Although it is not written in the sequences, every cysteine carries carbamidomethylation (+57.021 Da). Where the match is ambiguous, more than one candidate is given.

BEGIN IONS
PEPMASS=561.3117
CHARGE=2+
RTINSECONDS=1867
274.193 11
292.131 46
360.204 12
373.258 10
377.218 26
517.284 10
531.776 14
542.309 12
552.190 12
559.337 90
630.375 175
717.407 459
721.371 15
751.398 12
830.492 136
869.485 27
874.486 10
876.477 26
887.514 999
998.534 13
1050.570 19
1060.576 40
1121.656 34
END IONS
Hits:
* AYGLSAWVVR (0.99)
Theoretical neutral mass: 1120.6029 Da
Mass error: +5.3 ppm
Matched intensity: 89%
Bonds covered: 7 of 9
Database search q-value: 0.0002
Measured neutral mass: 1120.609 Da
Cleavage: one end was not made by the enzyme
Peak annotations: 292.131 is b3; 373.258 is y3; 517.284 is y9-17^2; 542.309 is y4-17; 559.337 is y4; 630.375 is y5; 717.407 is y6; 830.492 is y7; 887.514 is y8; 1050.570 is y9

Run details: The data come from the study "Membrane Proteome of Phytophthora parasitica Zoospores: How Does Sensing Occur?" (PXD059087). The biological source of the sample is Phytophthora nicotianae. Sample conditions: material: zoospore flagella membrane fraction; time: zoospore stage; medium: V8 liquid medium, then 2% water agar for 7 days, zoospores released in water; extract: membrane-enriched (Mem-PER), SDS-PAGE gel band in-gel tryptic digest. Protease: trypsin. Data were collected on timsTOF Pro.